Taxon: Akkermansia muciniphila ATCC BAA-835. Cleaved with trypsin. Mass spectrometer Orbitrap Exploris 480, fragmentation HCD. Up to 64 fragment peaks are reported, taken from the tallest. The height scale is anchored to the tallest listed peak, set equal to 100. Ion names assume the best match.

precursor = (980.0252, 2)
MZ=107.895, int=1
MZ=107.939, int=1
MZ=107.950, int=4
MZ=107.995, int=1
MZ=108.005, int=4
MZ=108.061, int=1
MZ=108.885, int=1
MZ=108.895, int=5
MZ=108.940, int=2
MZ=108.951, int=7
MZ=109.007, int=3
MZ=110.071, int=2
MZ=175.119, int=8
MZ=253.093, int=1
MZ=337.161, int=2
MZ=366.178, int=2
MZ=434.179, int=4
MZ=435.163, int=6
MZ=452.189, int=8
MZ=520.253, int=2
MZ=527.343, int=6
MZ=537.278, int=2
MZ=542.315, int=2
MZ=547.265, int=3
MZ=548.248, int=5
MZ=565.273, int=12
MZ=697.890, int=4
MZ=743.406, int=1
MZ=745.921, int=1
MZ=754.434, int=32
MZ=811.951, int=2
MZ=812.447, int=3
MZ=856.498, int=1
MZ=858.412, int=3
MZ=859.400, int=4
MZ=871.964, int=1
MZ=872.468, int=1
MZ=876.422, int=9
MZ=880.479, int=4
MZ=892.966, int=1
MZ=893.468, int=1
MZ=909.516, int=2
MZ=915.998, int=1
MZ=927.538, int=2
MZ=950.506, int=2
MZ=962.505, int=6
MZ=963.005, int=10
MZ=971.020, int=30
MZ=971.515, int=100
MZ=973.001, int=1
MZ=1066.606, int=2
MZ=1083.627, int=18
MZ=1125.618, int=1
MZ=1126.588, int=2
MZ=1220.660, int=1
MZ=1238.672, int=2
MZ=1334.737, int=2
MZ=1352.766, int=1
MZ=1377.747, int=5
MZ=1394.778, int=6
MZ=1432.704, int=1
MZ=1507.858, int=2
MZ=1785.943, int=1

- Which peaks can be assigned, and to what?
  {"175.119": "y1", "527.343": "y4", "856.498": "y7", "1083.627": "y9", "542.315": "y9²⁺", "1394.778": "y12", "697.890": "y12²⁺", "1507.858": "y13", "754.434": "y13²⁺", "811.951": "y14²⁺", "880.479": "y15²⁺", "915.998": "y16²⁺", "337.161": "b3", "452.189": "b4", "565.273": "b5", "876.422": "b8", "1432.704": "b13", "892.966": "b16²⁺", "1066.606": "y9-NH3", "1377.747": "y12-NH3", "745.921": "y13-NH3²⁺", "871.964": "y15-NH3²⁺", "434.179": "b4-H2O", "435.163": "b4-NH3", "547.265": "b5-H2O", "548.248": "b5-NH3", "858.412": "b8-H2O", "859.400": "b8-NH3", "537.278": "a5", "971.020": "parent-H2O²⁺", "971.515": "parent-NH3²⁺", "253.093": "internal HD", "366.178": "internal HDI", "110.071": "imm(H)", "812.447": "y14²⁺+i", "872.468": "y15-NH3²⁺+i", "893.468": "b16²⁺+i"}

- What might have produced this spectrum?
  QAHDIPVDNIISEPVRR
Chance of being right: 0.99

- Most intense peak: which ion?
  The ion parent-NH3²⁺ accounts for m/z 971.515: the whole peptide after loss of ammonia.

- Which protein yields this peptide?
  mannose-1-phosphate guanylyltransferase (Amuc_1192, B2URD2), residues 69 to 85.